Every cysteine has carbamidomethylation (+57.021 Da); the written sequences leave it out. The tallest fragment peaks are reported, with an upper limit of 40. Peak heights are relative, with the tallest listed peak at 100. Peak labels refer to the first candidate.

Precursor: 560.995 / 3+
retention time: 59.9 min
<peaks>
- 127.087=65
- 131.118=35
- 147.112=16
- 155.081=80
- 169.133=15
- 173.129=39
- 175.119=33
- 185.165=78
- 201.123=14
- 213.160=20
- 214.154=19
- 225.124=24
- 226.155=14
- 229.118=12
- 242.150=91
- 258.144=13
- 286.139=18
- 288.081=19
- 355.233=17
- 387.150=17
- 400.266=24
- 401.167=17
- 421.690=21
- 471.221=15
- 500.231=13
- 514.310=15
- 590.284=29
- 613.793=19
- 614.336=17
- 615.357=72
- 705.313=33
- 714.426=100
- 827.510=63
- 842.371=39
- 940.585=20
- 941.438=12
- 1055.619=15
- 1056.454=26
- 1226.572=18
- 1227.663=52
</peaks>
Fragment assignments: 175.12 y1 +R | 400.27 y3 +PK | 514.31 y4 +N | 615.36 y5 +T | 714.43 y6 +V | 827.51 y7 +L | 940.59 y8 +L | 1055.62 y9 +D | 1227.66 y11 +GD | 614.34 y11++ | 242.15 b2 +IQ | 355.23 b3 +I | 225.12 b2-NH3 | 214.15 a2 | 173.13 VT-CO internal | 185.17 IV-CO internal | 201.12 VT internal | 213.16 IV internal | 226.16 PK internal | 229.12 DL internal | 288.08 GDD internal | 387.15 VGDD internal | 401.17 GDDL internal
Proposed peptide: IQIVGDDLLVTNPKR, 99%
PTMs: none; Elemental formula: C74H129N21O23; Theoretical neutral mass: 1679.9570 Da; Backbone bonds with an ion: 11 of 14; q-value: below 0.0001; Species: Dreissena polymorpha; Precursor neutral mass: 1679.963 Da
Probably co-isolated: GPVSIGIDVHDMHFR/3 at m/z 560.62, with 155.08 b2 | 590.28 y4 | 705.31 y5 | 842.37 y6 | 941.44 y7 | 1226.57 y10

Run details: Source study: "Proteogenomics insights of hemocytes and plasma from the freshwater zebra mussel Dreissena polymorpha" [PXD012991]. The sample originates from Dreissena polymorpha. Proteins run briefly into SDS-PAGE, excised as a single band, trypsin digested; peptides analysed by LC-MS/MS on a Q Exactive HF. Protease used: trypsin.